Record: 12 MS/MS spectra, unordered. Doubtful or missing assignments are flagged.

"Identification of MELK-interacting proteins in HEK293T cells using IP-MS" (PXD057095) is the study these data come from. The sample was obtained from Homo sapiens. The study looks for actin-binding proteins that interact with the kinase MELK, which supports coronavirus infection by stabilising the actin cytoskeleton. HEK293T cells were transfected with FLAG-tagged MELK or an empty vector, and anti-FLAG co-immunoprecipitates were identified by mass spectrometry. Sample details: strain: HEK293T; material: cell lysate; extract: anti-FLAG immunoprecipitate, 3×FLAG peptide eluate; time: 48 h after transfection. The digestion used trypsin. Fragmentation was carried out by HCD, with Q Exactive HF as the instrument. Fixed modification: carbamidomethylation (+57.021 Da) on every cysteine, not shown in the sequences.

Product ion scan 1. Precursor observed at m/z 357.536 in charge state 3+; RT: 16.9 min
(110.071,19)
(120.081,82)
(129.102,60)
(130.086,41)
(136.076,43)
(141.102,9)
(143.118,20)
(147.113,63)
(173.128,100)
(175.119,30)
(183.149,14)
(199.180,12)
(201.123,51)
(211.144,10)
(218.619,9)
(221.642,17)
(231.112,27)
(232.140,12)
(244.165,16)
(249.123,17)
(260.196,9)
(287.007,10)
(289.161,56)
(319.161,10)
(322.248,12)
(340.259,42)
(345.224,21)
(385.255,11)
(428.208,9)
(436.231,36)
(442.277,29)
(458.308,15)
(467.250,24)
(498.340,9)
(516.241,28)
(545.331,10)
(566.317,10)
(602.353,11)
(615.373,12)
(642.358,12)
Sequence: RTEELPLGR - 90%
Intensity explained: 13% | Protein match: Glutaminyl-peptide cyclotransferase-like protein (QPCTL, Q9NXS2) | Order taken from the database: R1-E4
Peak assignments:
- y1, 175.119
- y2, 232.140
- y3, 345.224
- y4, 442.277
- y4^2+, 221.642
- b4, 516.241

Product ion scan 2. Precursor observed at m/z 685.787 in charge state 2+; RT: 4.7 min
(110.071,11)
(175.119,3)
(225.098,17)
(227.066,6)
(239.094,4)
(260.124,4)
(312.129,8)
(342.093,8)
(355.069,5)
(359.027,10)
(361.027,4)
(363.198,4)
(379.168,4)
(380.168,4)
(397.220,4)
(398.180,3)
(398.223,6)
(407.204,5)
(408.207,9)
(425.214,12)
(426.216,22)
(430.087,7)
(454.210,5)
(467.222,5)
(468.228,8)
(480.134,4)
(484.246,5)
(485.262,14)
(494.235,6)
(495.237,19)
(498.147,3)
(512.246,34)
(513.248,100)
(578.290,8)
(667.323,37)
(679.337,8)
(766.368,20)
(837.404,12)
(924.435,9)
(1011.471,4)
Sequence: EDDSSASTSQSTR - 99%
Intensity explained: 19% | Protein match: Eukaryotic translation initiation factor 4B (EIF4B, P23588) | Order taken from the database: E1-D3, S9-Q10, S11-T12
Peak assignments:
- y1, 175.119
- y3, 363.198
- y5, 578.290
- y6, 679.337
- y7, 766.368
- y8, 837.404
- y9, 924.435
- y10, 1011.471
- y9-17^2+, 454.210
- b2-18, 227.066
- b3-18, 342.093

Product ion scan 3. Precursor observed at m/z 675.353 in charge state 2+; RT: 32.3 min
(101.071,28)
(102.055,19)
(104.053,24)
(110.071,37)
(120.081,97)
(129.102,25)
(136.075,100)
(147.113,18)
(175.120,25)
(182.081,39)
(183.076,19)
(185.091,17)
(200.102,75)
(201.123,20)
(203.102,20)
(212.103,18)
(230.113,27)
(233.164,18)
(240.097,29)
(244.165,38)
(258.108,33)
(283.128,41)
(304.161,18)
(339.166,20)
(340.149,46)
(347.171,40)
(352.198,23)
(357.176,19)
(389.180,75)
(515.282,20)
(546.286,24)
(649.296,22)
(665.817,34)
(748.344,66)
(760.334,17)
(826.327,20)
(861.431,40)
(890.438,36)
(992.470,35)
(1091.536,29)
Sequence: AQFILQGDACVK - 90%
Intensity explained: 34% | Protein match: Complement C3 (C3, Q2UVX4) | Order taken from the database: A1-Q2, G7-V11
Peak assignments:
- y1, 147.113
- y6, 649.296
- y7^2+, 389.180
- y8, 890.438
- b2, 200.102
- b3, 347.171
- y1-18, 129.102
- y7-17, 760.334
- b2-17, 183.076
- imm(Q), 101.071
- imm(F), 120.081

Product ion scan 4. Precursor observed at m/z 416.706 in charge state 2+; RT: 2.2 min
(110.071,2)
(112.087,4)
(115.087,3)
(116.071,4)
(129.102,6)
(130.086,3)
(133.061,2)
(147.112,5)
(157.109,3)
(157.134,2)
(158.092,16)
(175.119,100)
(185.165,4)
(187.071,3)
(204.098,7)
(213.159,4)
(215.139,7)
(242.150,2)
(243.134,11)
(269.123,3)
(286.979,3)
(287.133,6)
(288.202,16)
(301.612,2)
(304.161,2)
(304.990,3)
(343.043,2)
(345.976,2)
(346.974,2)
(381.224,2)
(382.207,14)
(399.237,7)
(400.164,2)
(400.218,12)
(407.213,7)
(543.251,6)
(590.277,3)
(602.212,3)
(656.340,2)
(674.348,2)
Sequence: IEAENEK - 40% / LEAENEK - 40%
I/L variants: identical fragment masses.
Peak assignments, taking the likeliest candidate:
- y1, 147.112
- y5, 590.277
- b2, 243.134
- y1-18, 129.102
- y1-17, 130.086
- y5-17^2+, 287.133
- a2, 215.139

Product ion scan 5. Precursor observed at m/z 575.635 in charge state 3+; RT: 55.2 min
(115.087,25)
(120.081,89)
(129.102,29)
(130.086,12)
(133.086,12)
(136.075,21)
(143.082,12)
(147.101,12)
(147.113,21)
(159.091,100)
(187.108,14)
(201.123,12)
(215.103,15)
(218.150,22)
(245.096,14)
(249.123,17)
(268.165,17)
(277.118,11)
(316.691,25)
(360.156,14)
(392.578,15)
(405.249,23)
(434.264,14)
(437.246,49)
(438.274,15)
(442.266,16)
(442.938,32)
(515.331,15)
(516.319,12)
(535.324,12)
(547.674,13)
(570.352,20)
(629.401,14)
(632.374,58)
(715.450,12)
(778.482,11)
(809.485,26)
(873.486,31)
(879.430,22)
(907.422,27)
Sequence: VDFETFLPM[Oxidation]LQAVAK - 90%
Intensity explained: 40% | Protein match: Myosin light chain 6B (MYL6B, P14649) | Order taken from the database: V1-D2, F3-L7, P8-M9, Q11-V13
Peak assignments:
- y1, 147.113
- y2, 218.150
- y5, 516.319
- y6, 629.401
- y8, 873.486
- y8^2+, 437.246
- b2, 215.103
- y1-18, 129.102
- y1-17, 130.086
- y2-17, 201.123
- y8-64, 809.485
- y8-64^2+, 405.249
- a2, 187.108
- imm(F), 120.081

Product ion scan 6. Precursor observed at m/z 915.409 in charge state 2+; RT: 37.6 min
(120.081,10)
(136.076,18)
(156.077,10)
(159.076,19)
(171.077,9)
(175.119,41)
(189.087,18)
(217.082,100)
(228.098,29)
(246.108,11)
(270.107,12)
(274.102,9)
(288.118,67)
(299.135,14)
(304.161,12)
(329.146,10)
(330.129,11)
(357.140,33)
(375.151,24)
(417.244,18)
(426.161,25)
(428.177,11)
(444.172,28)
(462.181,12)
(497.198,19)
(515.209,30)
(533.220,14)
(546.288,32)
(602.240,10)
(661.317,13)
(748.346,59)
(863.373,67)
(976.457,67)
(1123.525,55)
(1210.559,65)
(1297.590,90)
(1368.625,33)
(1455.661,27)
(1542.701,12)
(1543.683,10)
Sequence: TDASSASSFLDSDELER - 99%
Intensity explained: 88% | Protein match: RNA-binding protein 39 (RBM39, Q14498) | Order taken from the database: T1-D2
Peak assignments:
- y1, 175.119
- y2, 304.161
- y3, 417.244
- y4, 546.288
- y5, 661.317
- y6, 748.346
- y7, 863.373
- y8, 976.457
- y9, 1123.525
- y10, 1210.559
- y11, 1297.590
- y12, 1368.625
- y13, 1455.661
- y14, 1542.701
- b2, 217.082
- b3, 288.118
- b4, 375.151
- b5, 462.181
- b6, 533.220
- b3-18, 270.107
- b4-18, 357.140
- b5-18, 444.172
- b6-18, 515.209
- b7-18, 602.240
- a2, 189.087
- internal AS, 159.076
- internal ASS-18, 228.098
- internal ASS, 246.108
- internal DAS, 274.102
- imm(F), 120.081

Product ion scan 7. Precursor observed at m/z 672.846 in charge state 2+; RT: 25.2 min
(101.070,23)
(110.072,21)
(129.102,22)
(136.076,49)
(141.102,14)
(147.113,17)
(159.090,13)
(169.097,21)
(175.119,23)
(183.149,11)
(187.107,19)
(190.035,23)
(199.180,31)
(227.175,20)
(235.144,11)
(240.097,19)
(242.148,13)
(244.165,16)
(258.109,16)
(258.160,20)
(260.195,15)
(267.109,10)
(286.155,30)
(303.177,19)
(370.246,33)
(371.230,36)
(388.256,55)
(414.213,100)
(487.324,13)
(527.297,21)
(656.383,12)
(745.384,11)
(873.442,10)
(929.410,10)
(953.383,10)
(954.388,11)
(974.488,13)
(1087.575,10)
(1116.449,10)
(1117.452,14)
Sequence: EQLTQELQEAR - 90%
Intensity explained: 15% | Protein match: GRIP1-associated protein 1 (GRIPAP1, Q4V328) | Order taken from the database: E1-Q2, E6-A10
Peak assignments:
- y1, 175.119
- y6, 745.384
- y7, 873.442
- y8, 974.488
- y9, 1087.575
- b2, 258.109
- b2-18, 240.097
- imm(Q), 101.070

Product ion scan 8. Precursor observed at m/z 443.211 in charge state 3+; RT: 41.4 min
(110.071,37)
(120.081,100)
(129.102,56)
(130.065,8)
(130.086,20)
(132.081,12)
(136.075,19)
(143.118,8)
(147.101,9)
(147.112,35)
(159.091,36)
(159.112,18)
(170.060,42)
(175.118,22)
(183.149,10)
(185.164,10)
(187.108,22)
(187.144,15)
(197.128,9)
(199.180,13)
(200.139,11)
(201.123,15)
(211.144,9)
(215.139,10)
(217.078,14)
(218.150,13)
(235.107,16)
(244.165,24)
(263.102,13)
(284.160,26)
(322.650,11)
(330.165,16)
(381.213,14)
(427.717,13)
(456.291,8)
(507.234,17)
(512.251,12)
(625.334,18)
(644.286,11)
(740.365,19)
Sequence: WGETPLHTACR - 90%
Intensity explained: 19% | Protein match: Rabankyrin-5 (ANKFY1, Q9P2R3) | Order taken from the database: W1-T4, P5-L6, T8-C10
Peak assignments:
- y1, 175.118
- y4, 507.234
- y5, 644.286
- y5^2+, 322.650
- y7^2+, 427.717
- imm(H), 110.071
- imm(W), 159.091

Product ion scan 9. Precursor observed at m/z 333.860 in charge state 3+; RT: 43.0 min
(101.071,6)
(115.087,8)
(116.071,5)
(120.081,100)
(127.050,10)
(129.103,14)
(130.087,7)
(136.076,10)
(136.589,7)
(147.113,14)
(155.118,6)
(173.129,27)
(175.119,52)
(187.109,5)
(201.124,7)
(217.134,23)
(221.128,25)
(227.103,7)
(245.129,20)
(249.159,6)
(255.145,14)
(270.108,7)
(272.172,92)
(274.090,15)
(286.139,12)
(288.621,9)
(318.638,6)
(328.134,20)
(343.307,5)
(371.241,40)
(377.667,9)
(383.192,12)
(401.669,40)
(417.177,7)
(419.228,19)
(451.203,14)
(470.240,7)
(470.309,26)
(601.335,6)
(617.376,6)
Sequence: GDLPFVVPR - 99%
Intensity explained: 56% | Protein match: Myosin-9 (MYH9, P35579) | Order taken from the database: G1-L3
Peak assignments:
- y1, 175.119
- y2, 272.172
- y2^2+, 136.589
- y3, 371.241
- y4, 470.309
- y5, 617.376
- b3, 286.139
- b4, 383.192
- y2-17, 255.145
- internal PF-28, 217.134
- internal PF, 245.129
- imm(F), 120.081

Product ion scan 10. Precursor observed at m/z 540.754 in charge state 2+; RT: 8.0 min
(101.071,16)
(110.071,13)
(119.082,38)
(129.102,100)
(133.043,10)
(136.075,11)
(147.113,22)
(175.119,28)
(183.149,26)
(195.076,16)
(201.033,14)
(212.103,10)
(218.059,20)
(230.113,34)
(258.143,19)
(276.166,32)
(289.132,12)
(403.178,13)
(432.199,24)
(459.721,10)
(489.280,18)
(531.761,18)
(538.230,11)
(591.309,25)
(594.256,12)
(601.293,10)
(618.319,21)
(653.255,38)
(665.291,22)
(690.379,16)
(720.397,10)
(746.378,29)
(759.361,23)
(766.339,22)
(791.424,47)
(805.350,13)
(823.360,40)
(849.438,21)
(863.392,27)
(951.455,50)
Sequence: SGLGTAEM[Oxidation]NGK - 99%
Intensity explained: 32% | Protein match: Influenza virus NS1A-binding protein (IVNS1ABP, Q9Y6Y0) | Order taken from the database: S1-L3, E7-G10
Peak assignments:
- y1, 147.113
- y5, 594.256
- y6, 665.291
- y7, 766.339
- y8, 823.360
- b3, 258.143
- y1-18, 129.102
- y6-64, 601.293
- y8-64, 759.361
- y8-18, 805.350
- y8-18^2+, 403.178
- y9-18^2+, 459.721

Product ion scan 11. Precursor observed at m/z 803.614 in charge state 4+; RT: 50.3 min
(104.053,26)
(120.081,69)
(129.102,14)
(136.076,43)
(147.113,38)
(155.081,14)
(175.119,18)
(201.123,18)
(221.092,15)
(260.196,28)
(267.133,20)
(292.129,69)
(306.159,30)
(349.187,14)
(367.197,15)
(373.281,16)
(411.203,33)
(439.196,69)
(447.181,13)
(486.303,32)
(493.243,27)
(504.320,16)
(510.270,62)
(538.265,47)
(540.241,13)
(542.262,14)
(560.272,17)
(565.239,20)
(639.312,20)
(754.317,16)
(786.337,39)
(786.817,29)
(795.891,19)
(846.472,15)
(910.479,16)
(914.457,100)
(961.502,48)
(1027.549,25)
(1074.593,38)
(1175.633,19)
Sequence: FPPLGGGGGIGYEANPGVPPATM[Oxidation]SGSMMGSDMR - 20% / FPPLGGGGGIGYEANPGVPPATMSGSMM[Oxidation]GSDMR - 20% / FPPLGGGGGIGYEANPGVPPATMSGSM[Oxidation]MGSDMR - 20%
Too few site-determining ions to place the modification firmly.
Peak assignments, taking the likeliest candidate:
- y1, 175.119
- y2, 306.159
- y5, 565.239
- b11, 910.479
- imm(M), 104.053
- imm(F), 120.081
- imm(Y), 136.076

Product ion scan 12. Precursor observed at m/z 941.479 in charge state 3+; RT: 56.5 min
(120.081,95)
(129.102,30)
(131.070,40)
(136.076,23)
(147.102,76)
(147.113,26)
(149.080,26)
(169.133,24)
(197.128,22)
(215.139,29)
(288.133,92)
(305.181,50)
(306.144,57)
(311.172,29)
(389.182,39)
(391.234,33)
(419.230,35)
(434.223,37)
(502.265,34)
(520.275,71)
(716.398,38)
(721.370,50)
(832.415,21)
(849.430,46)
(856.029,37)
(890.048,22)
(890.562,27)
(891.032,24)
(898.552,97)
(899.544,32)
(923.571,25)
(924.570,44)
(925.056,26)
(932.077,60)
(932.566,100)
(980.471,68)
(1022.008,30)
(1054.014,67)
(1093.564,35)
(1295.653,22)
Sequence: ASFITPVPGGVGPM[Oxidation]TVAMLMQSTVESAK - 65% / ASFITPVPGGVGPMTVAM[Oxidation]LMQSTVESAK - 25%
Too few site-determining ions to place the modification firmly.
Protein match: C-1-tetrahydrofolate synthase, cytoplasmic (MTHFD1, P11586)
Peak assignments, taking the likeliest candidate:
- y1, 147.113
- y3, 305.181
- y4, 434.223
- y7, 721.370
- y8, 849.430
- y9, 980.471
- y10, 1093.564
- y21^2+, 1054.014
- b3, 306.144
- b4, 419.230
- b5, 520.275
- b7, 716.398
- y1-18, 129.102
- b3-18, 288.133
- b5-18, 502.265
- a4, 391.234
- internal PV-28, 169.133
- internal PV, 197.128
- internal IT, 215.139
- internal VPGG, 311.172
- imm(F), 120.081